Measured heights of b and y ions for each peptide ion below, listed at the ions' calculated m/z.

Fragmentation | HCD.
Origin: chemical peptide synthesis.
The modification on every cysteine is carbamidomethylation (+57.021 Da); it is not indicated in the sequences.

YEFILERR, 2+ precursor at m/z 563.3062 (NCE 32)
175.12  58 y1
287.18  2 y4²⁺
293.11  85 b2
331.22  43 y2
343.72  8 y5²⁺
417.25  100 y6²⁺
440.18  41 b3
460.26  10 y3
481.77  24 y7²⁺
553.27  11 b4
573.35  22 y4
666.35  2 b5
686.43  12 y5
795.39  5 b6
833.50  19 y6
951.49  16 b7
962.54  6 y7

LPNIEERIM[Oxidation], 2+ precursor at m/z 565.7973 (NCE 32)
166.05  7 y1
211.14  10 b2
279.14  3 y2
325.19  20 b3
426.73  4 b7²⁺
435.24  6 y3
438.27  3 b4
509.26  100 y8²⁺
564.28  27 y4
567.31  2 b5
693.32  58 y5
806.41  43 y6
852.46  4 b7
920.45  63 y7
1017.50  14 y8

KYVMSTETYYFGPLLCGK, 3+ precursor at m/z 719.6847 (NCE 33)
147.11  12 y1
204.13  12 y2
292.17  4 b2
344.20  33 y6²⁺
364.16  61 y3
372.71  5 y7²⁺
391.23  9 b3
477.25  42 y4
522.27  9 b4
590.33  16 y5
609.31  7 b5
687.39  67 y6
710.35  7 b6
744.41  100 y7
839.40  16 b7
891.48  68 y8
940.44  30 b8
1054.54  19 y9
1103.51  30 b9
1266.57  14 b10

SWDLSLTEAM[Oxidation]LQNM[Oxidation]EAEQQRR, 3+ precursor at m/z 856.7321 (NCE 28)
175.12  11 y1
274.12  72 b2
389.15  100 b3
502.23  8 b4
587.34  8 y4
589.26  13 b5
702.35  3 b6
783.36  6 y12²⁺
818.88  20 y13²⁺
883.40  21 y14²⁺
933.93  70 y15²⁺
990.47  37 y16²⁺
1033.98  95 y17²⁺
1090.53  27 y18²⁺
1148.04  56 y19²⁺
1391.65  4 b12

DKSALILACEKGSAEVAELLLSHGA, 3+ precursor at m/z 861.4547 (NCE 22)
244.13  46 b2
284.14  33 y3
371.17  53 y4
484.25  47 y5
515.28  30 b5
597.34  32 y6
628.37  66 b6
710.42  27 y7
722.88  23 b14²⁺
741.45  35 b7
787.40  70 b15²⁺
812.49  23 b8
836.93  100 b16²⁺
839.46  32 y8
872.45  37 b17²⁺
885.94  27 y17²⁺
910.50  68 y9
921.46  53 y18²⁺
936.97  44 b18²⁺
978.00  91 y19²⁺
993.51  49 b19²⁺
1009.57  32 y10
1034.54  62 y20²⁺
1050.06  52 b20²⁺
1091.08  43 y21²⁺
1106.60  51 b21²⁺
1126.60  28 y22²⁺
1150.11  28 b22²⁺
1170.12  77 y23²⁺

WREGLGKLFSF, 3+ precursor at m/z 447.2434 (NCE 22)
166.09  73 y1
253.12  27 y2
265.13  3 b4²⁺
321.67  6 b5²⁺
343.19  4 b2
349.70  2 y6²⁺
400.19  2 y3
406.24  3 y7²⁺
414.23  4 b7²⁺
470.77  8 b8²⁺
472.23  3 b3
513.27  2 y4
529.25  18 b4
544.31  39 b9²⁺
577.32  21 y10²⁺
587.82  100 b10²⁺
641.37  3 y5
642.34  16 b5
698.39  50 y6
827.45  3 b7

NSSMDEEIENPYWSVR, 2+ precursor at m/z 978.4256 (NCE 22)
175.12  50 y1
361.22  100 y3
547.30  25 y4
807.41  100 y6
921.46  75 y7
1050.50  75 y8
1163.58  25 y9

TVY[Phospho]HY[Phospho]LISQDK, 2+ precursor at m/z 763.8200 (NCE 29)
147.11  40 y1
201.12  11 b2
262.14  34 y2
444.15  25 b3
477.23  85 y4
542.25  14 y8²⁺
590.31  15 y5
663.76  100 y9²⁺
824.24  12 b5
937.33  45 b6
1050.41  66 b7
1083.49  16 y8
1326.52  14 y9